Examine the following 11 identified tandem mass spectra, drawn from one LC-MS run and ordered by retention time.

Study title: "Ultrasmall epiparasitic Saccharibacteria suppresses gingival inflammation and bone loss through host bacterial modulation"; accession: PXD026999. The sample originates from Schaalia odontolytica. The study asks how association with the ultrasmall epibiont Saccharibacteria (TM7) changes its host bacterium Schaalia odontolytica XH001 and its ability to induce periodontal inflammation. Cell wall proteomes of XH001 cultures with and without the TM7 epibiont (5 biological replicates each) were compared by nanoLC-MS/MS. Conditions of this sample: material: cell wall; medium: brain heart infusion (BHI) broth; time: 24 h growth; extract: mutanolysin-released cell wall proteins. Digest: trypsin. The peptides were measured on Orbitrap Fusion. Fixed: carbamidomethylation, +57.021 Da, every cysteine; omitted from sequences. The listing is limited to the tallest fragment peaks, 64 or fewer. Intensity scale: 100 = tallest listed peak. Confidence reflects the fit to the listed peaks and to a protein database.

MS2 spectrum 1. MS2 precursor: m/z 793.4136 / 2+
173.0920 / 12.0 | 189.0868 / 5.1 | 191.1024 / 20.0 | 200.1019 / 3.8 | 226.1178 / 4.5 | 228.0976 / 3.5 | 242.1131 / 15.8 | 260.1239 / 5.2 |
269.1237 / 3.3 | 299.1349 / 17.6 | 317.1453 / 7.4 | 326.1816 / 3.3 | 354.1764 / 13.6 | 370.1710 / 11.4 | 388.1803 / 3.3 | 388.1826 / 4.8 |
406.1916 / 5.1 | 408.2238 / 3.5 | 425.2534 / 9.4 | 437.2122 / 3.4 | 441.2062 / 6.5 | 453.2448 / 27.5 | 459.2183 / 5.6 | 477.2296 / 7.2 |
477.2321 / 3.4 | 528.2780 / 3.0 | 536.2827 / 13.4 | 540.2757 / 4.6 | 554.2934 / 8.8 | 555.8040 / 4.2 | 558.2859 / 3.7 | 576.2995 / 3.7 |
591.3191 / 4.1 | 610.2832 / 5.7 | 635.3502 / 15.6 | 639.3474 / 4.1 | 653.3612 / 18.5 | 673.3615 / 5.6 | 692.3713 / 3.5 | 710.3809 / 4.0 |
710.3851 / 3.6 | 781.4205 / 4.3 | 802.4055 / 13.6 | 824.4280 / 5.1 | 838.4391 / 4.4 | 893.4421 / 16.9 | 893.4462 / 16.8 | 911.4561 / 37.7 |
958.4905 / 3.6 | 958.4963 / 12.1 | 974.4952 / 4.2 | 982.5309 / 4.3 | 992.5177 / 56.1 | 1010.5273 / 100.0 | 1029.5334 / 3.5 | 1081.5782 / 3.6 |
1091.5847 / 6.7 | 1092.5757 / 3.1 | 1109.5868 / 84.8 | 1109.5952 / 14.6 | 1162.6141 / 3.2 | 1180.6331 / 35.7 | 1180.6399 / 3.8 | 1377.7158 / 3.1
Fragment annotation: y2 (191.10), y5 (406.19), y6 (477.23), y7 (576.30), b3 (226.12), b5 (354.18), b6 (453.24), b7 (554.29), b8 (653.36), b9 (710.39), b10 (824.43), b11 (911.46), b12 (1010.53), b13 (1109.60), b14 (1180.63), y2-H2O (173.09), y3-H2O (260.12), y4-H2O (317.15), y5-H2O (388.18), y6-H2O (459.22), y7-H2O (558.29), b7-H2O (536.28), b8-H2O (635.35), b9-H2O (692.37), b11-H2O (893.45), b12-H2O (992.52), b13-H2O (1091.58), b13-NH3 (1092.58), b14-H2O (1162.61), b17-H2O (1377.72), a5 (326.18), a6 (425.25), a12 (982.53), int ST (189.09), int AGA (200.10)
Match: GPAGAVTVGNSVVAAGSTA
Reliability: 99%
PTMs: none
Share of listed intensity explained: 65%
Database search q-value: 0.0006

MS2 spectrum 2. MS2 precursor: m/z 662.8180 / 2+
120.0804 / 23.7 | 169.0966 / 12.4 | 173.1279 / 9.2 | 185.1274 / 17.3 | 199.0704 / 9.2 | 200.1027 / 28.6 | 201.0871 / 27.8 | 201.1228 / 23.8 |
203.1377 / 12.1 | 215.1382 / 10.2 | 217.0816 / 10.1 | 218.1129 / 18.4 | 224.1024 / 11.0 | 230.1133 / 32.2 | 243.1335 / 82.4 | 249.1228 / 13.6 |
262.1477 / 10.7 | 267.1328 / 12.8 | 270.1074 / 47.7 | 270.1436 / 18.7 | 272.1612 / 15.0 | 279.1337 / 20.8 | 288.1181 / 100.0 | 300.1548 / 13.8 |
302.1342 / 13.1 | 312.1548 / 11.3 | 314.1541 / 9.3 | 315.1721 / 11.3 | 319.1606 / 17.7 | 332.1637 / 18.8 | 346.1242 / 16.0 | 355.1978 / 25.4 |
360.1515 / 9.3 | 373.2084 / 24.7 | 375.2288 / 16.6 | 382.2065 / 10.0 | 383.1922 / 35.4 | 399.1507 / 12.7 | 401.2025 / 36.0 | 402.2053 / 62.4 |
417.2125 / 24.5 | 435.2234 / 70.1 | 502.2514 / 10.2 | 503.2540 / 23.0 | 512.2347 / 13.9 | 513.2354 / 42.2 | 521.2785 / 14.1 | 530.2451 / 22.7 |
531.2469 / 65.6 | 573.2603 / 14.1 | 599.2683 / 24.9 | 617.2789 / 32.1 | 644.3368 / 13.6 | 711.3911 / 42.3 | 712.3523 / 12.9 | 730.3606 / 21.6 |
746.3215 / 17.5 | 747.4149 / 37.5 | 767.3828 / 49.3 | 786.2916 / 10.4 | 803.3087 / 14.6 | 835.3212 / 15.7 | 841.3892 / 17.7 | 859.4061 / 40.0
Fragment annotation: y2 (218.11), y3 (319.16), b2 (201.12), b6 (617.28), b7 (730.36), b8 (859.41), y2-H2O (200.10), y2-NH3 (201.09), y3-NH3 (302.13), b3-H2O (312.15), b6-H2O (599.27), b7-H2O (712.35), b8-H2O (841.39), a2 (173.13), Imm-F (120.08)
Match: ISEETGIEFTQA
Reliability: 99%
PTMs: none
Share of listed intensity explained: 21%
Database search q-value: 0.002

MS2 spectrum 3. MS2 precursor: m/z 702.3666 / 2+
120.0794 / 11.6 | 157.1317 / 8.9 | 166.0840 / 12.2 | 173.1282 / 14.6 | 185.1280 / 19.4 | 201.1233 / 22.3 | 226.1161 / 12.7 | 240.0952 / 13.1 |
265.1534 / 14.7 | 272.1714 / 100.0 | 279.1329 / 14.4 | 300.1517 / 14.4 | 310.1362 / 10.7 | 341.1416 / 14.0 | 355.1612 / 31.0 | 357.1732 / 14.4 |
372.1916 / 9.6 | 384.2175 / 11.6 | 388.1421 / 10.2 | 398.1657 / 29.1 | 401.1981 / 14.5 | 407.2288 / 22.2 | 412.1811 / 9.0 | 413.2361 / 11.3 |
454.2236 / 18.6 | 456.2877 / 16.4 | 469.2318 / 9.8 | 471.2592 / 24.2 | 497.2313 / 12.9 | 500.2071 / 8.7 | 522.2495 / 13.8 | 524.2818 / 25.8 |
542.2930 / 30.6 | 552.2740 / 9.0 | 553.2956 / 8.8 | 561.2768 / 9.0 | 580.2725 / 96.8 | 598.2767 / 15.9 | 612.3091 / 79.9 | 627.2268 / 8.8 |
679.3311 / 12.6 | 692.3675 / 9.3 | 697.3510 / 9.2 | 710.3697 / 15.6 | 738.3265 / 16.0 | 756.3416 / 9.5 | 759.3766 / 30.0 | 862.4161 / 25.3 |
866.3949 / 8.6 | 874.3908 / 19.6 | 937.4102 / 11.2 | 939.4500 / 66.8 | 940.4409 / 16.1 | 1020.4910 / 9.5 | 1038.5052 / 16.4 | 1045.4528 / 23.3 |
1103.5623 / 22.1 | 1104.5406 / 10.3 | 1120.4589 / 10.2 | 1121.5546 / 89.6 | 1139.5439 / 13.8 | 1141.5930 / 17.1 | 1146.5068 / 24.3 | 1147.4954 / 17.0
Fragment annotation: y1 (166.08), y2 (265.15), y9 (862.42), y11 (1020.49), b2 (185.13), b4 (384.22), b6 (542.29), b8 (710.37), b11 (939.45), b12 (1038.51), b13 (1139.54), b6-H2O (524.28), b8-H2O (692.37), b13-H2O (1121.55), a2 (157.13), int PAG (226.12), int PAGGD (398.17), int PAGGDV (497.23), Imm-F (120.08)
Match: LAAQGTPAGGDVTVF
Reliability: 90%
PTMs: none
Share of listed intensity explained: 33%
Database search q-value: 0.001

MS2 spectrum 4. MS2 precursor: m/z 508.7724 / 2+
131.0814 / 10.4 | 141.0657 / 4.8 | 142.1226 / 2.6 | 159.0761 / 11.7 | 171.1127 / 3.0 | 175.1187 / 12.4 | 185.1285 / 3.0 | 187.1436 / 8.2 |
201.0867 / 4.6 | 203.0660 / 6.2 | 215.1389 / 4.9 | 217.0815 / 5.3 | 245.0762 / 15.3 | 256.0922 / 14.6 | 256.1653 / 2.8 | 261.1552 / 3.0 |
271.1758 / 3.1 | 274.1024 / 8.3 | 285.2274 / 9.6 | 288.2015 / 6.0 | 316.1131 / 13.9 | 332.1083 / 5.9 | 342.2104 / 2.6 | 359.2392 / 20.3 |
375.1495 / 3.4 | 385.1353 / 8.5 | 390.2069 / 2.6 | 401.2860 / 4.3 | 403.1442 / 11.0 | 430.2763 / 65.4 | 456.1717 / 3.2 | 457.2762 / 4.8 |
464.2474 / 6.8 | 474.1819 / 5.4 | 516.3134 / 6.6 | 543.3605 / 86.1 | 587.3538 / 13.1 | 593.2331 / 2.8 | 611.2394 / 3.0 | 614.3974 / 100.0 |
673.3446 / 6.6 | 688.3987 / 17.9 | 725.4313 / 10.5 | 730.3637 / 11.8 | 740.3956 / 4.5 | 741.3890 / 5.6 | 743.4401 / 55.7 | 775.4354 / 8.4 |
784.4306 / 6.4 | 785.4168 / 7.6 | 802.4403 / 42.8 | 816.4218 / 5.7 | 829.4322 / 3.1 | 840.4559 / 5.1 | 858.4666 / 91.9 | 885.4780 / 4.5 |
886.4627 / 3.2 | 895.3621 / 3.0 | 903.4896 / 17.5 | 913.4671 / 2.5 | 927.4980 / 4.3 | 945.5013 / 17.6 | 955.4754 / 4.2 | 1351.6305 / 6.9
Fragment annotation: y1 (175.12), y2 (288.20), y3 (359.24), y4 (430.28), y5 (543.36), y6 (614.40), y7 (743.44), y8 (858.47), y9 (945.50), b2 (159.08), b3 (274.10), b4 (403.14), b5 (474.18), y2-NH3 (271.18), y3-NH3 (342.21), y7-H2O (725.43), y8-H2O (840.46), y9-H2O++ (464.25), b2-H2O (141.07), b3-H2O (256.09), b4-H2O (385.14), b5-H2O (456.17), a2 (131.08), a4 (375.15), int AL (185.13), int EA (201.09), int SD (203.07), int DE-CO (217.08), int DE (245.08), int ALA (256.17), int DEA (316.11), int SDE (332.11)
Match: ASDEALAALR
Reliability: 99%
PTMs: none
Share of listed intensity explained: 73%
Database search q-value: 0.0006

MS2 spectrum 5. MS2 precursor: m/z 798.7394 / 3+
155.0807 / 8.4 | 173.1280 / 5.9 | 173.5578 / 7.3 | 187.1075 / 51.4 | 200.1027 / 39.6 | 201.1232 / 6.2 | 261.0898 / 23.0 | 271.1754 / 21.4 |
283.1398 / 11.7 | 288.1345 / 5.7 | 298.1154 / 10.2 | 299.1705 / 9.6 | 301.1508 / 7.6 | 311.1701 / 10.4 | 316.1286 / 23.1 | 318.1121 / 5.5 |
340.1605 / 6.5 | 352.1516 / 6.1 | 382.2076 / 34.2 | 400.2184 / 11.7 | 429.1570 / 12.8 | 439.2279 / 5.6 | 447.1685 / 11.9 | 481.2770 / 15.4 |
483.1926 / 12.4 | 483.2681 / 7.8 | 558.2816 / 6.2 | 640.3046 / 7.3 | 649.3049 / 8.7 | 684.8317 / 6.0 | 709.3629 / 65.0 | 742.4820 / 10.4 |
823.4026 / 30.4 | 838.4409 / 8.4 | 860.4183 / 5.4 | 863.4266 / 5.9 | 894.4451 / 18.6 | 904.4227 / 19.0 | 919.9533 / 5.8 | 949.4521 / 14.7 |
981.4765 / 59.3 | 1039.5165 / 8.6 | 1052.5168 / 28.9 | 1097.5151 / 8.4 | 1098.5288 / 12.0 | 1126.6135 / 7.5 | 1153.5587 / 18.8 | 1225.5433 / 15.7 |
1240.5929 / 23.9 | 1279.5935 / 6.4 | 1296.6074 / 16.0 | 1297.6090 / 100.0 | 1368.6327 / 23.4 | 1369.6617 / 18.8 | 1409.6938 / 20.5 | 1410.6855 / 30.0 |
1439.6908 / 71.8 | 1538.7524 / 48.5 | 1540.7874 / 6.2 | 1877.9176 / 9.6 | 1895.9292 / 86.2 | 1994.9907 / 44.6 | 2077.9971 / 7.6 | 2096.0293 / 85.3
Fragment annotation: y4 (483.27), y6 (709.36), y7 (823.40), y8 (894.45), y9 (981.48), y10 (1052.52), y11 (1153.56), y12 (1240.59), y13 (1297.61), y13++ (649.30), y14 (1368.63), y14++ (684.83), y15 (1439.69), y16 (1538.75), y19++ (919.95), y20 (1895.93), y21 (1994.99), y22 (2096.03), b3 (200.10), b4 (299.17), b5 (400.22), y13-H2O (1279.59), y13-H2O++ (640.30), y20-H2O (1877.92), y22-H2O (2078.00), y22-H2O++ (1039.52), b5-H2O (382.21), b6-H2O (481.28), b10-H2O (838.44), a4 (271.18), int VT-CO (173.13), int SV (187.11), int VT (201.12), int ANP (283.14), int NSV (301.15)
Match: AGAVTVGNSVVAAGSTASANPEAQHK
Reliability: 99%
PTMs: none
Share of listed intensity explained: 74%
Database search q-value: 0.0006

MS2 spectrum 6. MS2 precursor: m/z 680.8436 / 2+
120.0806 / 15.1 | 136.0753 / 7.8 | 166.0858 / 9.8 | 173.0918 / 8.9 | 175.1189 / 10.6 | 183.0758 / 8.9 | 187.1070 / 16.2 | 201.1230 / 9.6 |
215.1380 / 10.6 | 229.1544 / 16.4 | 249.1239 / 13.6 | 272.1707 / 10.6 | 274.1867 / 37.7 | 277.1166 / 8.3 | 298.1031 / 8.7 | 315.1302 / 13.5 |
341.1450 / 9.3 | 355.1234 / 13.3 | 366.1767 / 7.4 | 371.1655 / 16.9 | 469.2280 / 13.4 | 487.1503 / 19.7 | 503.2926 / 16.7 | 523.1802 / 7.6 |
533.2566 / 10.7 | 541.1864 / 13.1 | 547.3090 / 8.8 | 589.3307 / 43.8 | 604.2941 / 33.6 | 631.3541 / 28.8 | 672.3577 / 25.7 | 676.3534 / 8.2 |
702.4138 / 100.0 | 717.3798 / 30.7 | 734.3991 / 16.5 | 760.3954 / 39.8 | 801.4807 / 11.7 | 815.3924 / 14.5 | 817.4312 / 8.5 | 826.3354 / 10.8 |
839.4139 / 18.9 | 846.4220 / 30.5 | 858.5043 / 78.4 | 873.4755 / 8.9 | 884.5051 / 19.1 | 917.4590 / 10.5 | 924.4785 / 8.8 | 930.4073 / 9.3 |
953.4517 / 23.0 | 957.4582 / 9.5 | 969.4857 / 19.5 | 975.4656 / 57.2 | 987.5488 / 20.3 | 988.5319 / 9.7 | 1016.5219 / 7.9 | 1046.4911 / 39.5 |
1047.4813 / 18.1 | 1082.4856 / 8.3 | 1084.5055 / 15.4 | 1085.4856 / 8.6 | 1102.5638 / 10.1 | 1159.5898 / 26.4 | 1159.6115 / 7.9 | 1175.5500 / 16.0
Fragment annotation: y1 (175.12), y2 (274.19), y5 (589.33), y6 (702.41), y7 (801.48), y8 (858.50), y9 (987.55), y10 (1102.56), y11 (1159.59), b2-H2O (183.08), b4-H2O (355.12), b6-H2O (541.19), b10-H2O (953.45), a2 (173.09)
Match: EAGDEGVISIDVR via the M+1 peak
Reliability: 99%
PTMs: none
Share of listed intensity explained: 34%
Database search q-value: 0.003

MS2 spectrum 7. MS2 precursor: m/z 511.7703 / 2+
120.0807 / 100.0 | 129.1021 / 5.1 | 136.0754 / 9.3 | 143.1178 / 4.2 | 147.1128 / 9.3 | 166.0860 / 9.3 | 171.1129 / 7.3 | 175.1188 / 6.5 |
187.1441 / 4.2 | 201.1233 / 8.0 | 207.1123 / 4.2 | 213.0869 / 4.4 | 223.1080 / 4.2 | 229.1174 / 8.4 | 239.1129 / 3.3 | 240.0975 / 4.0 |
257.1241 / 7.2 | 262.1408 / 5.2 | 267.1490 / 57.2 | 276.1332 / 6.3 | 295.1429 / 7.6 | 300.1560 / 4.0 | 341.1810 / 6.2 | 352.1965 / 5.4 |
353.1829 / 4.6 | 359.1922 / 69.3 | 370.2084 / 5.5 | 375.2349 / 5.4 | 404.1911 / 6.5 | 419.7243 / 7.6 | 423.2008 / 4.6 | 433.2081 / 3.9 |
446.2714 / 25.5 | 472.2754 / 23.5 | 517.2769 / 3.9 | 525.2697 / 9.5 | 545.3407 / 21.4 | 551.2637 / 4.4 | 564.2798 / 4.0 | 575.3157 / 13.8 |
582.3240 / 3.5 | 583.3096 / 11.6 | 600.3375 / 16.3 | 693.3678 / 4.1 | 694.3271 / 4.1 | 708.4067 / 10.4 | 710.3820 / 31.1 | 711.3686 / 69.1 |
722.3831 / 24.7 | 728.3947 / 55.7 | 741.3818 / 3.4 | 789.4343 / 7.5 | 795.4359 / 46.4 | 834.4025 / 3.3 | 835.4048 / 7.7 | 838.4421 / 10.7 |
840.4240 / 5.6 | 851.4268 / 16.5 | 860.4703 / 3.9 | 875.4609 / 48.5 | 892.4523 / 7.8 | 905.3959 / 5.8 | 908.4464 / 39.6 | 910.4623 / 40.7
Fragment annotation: y1 (175.12), y3 (375.23), y4 (446.27), y5 (575.32), y6 (722.38), y7 (851.43), y8 (908.45), b2 (171.11), b3 (300.16), y6-NH3++ (353.18), y7-NH3 (834.40), a2 (143.12), Imm-F (120.08), y7-NH3 13C (835.40)
Match: LGEFEAVTR via the M+1 peak
Reliability: 99%
PTMs: none
Share of listed intensity explained: 27%
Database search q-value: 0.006

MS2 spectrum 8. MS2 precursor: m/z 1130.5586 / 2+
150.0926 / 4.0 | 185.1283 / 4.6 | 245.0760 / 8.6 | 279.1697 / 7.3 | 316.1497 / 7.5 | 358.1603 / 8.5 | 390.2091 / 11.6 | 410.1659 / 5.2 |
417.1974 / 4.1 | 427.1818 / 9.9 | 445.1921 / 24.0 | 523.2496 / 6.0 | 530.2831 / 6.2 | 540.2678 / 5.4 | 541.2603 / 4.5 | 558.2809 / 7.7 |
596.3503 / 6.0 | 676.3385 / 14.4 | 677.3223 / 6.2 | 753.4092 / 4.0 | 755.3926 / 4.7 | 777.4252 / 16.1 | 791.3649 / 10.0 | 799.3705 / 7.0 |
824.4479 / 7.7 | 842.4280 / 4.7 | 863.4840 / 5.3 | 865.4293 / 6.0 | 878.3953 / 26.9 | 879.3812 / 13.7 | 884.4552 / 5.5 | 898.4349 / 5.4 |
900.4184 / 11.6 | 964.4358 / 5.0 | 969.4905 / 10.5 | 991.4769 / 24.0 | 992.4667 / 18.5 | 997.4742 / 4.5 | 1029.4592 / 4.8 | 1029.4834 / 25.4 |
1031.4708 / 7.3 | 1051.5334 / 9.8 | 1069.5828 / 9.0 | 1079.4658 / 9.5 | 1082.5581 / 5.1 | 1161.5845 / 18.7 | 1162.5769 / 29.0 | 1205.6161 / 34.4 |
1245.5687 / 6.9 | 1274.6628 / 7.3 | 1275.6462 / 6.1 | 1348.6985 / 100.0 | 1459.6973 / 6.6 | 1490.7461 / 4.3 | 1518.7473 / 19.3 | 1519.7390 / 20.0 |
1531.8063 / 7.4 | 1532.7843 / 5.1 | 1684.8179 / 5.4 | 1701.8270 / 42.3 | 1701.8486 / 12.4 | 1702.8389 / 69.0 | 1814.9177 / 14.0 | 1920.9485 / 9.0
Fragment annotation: y3 (390.21), y6 (676.34), y7 (791.36), y8 (878.40), y9 (991.48), y11 (1161.58), y12 (1274.66), y17 (1701.85), y18 (1814.92), b3 (316.15), b4 (445.19), b5 (558.28), b17 (1684.82), y17-H2O++ (842.43), b4-H2O (427.18), b5-H2O (540.27), a4 (417.20), a5 (530.28), int LDE (358.16), int PDGGTI (541.26), y17 13C (1702.84)
Match: SLDELPDGGTIGIISDTANQSR via the M+1 peak
Reliability: 95%
PTMs: none
Share of listed intensity explained: 36%
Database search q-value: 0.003

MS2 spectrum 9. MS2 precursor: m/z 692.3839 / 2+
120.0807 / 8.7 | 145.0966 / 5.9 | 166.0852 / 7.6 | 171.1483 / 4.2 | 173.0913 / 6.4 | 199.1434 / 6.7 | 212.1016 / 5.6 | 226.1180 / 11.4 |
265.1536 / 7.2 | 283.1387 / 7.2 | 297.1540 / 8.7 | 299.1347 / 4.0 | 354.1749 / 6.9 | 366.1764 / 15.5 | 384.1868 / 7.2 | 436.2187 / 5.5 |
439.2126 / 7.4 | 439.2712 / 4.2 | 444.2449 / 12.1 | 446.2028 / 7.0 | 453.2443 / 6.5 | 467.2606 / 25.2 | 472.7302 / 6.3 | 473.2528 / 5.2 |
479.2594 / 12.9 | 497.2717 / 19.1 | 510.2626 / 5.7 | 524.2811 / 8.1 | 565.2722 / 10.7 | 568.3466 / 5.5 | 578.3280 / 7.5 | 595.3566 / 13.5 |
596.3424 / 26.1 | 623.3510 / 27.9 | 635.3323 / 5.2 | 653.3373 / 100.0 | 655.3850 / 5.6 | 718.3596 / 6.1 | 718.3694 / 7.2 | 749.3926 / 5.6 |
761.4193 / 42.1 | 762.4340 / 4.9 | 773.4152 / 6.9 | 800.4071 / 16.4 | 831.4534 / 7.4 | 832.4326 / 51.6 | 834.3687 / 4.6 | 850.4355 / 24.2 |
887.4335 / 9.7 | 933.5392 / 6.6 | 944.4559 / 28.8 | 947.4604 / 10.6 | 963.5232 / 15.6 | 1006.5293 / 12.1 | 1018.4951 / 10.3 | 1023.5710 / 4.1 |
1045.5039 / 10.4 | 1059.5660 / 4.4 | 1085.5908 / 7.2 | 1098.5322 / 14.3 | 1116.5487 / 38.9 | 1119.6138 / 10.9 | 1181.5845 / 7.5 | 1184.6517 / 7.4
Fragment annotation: y1 (166.09), y2 (265.15), y8 (761.42), b5 (453.24), b6 (510.26), b7 (623.35), b12 (1006.53), b13 (1119.61), b5-NH3 (436.22), a7 (595.36), Imm-F (120.08)
Match: GVPQAGIPGGATLVF
Reliability: 85%
PTMs: none
Share of listed intensity explained: 18%
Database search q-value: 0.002

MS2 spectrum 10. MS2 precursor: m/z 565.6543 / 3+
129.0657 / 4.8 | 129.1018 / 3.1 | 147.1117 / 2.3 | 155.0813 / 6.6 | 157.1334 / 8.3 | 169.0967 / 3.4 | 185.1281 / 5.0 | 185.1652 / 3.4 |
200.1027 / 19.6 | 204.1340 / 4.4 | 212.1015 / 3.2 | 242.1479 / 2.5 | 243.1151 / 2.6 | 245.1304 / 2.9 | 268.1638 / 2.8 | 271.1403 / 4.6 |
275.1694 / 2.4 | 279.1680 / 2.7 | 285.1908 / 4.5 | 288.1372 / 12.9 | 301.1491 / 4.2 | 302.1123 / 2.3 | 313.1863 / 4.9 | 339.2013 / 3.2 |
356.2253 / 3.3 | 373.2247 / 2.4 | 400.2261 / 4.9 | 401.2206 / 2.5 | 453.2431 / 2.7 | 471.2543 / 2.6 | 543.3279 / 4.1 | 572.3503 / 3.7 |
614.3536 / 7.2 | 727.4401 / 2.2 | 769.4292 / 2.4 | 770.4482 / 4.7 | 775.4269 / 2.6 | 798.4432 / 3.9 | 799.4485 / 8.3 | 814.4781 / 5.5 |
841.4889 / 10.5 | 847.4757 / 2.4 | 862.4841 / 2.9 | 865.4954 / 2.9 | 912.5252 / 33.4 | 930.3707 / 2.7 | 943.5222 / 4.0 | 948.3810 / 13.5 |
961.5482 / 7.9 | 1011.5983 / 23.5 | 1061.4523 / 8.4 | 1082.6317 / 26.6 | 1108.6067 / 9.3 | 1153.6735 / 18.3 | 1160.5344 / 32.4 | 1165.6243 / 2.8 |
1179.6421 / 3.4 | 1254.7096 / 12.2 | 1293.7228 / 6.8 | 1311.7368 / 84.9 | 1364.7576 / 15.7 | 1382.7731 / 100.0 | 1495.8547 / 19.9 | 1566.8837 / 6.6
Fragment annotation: y1 (147.11), y2 (204.13), y3 (275.17), y6 (614.35), y7 (770.45), y8 (841.49), y9 (912.53), y10 (1011.60), y11 (1082.63), y12 (1153.67), y13 (1254.71), y14 (1311.74), y15 (1382.77), y16 (1495.85), y17 (1566.88), b2 (129.07), b3 (200.10), b4 (313.19), y1-H2O (129.10), y14-H2O (1293.72), y15-H2O (1364.76), a4 (285.19), int AL-CO (157.13), int AL (185.13), int LAG (242.15), int AGTA (301.15)
Match: GAALAGTAAVAARPELAGK
Reliability: 99%
PTMs: none
Share of listed intensity explained: 69%
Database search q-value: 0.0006

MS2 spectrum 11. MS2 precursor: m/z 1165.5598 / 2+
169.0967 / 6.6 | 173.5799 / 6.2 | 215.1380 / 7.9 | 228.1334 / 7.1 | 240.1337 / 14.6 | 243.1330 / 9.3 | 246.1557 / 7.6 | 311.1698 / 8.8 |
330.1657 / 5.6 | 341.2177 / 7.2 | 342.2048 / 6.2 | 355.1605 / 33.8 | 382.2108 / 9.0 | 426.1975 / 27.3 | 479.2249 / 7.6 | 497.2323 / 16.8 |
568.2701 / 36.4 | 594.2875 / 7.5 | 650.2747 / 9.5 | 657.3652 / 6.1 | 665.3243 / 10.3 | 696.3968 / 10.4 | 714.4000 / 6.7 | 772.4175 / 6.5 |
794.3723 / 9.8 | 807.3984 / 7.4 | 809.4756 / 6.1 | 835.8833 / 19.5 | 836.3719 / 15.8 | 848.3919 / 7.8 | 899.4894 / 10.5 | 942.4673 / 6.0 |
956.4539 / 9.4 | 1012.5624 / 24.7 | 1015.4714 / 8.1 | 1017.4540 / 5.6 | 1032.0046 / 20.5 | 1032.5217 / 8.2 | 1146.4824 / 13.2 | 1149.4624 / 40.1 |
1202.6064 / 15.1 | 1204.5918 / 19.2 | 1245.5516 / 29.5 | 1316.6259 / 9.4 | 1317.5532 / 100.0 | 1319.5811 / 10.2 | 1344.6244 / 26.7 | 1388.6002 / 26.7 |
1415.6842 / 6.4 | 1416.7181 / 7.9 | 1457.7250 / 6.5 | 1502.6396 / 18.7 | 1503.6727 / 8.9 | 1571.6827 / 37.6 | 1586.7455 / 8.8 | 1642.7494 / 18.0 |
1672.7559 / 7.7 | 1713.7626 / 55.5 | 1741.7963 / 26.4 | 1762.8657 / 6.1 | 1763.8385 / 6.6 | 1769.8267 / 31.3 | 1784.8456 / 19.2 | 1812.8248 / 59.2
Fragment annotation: y2 (246.16), y6 (650.27), y11 (1149.46), y13 (1317.55), y14 (1388.60), y15 (1502.64), y17 (1672.76), b2 (215.14), b7 (714.40), b10 (1012.56), b7-H2O (696.40), b8-H2O (809.48), int APA (240.13), int LSE (330.17)
Match: TILSELGLNAPAPTGEDSSDDAR via the M+1 peak
Reliability: 90%
PTMs: none
Share of listed intensity explained: 27%
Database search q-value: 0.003